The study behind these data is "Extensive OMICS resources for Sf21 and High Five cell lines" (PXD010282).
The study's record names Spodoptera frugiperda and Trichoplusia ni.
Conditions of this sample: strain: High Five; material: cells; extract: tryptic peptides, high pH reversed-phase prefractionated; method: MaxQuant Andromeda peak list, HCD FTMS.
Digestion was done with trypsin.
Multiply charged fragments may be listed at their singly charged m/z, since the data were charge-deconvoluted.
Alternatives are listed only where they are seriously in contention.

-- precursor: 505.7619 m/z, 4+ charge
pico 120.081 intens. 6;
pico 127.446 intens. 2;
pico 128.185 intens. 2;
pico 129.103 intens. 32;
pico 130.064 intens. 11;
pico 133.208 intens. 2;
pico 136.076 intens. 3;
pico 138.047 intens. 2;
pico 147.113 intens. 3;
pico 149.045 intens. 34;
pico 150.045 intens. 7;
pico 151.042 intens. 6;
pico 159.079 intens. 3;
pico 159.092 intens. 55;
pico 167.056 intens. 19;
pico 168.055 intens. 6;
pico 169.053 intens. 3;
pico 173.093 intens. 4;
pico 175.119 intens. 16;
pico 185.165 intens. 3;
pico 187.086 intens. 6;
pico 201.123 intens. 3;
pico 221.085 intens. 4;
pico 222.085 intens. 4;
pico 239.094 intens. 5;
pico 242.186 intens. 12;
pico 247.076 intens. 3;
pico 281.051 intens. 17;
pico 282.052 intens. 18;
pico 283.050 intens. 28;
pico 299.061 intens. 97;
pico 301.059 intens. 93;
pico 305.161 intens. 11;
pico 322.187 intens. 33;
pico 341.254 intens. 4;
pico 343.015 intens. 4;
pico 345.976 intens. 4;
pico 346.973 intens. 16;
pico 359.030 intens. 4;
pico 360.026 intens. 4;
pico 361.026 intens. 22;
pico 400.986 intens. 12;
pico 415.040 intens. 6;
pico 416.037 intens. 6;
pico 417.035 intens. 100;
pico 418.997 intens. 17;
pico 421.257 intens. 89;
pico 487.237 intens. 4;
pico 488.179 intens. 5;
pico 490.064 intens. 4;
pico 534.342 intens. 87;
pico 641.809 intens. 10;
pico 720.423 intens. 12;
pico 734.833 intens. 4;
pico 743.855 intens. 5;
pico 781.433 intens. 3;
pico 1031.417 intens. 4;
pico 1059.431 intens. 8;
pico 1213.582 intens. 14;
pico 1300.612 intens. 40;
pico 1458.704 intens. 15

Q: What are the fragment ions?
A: y1 +R 175.119, y2 +F 322.187, y3 +V 421.257, y4 +L 534.342, y5 +W 720.423, b2 +LK 242.186, b3 +V 341.254, b10 1213.582, b11 +S 1300.612, b12++ +W 743.855, y2-NH3 305.161, b11-H2O++ 641.809, F immonium 120.081, W immonium 159.092

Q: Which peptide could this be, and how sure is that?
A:
1. LKVEDDNRDQSWLVFR - 0.99

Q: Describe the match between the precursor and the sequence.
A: The mass error is +0.5 ppm, as the calculated m/z is 505.7616.

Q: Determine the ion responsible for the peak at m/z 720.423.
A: Peak m/z 720.423 -> y5: the last 5 residues (WLVFR), charge 1+.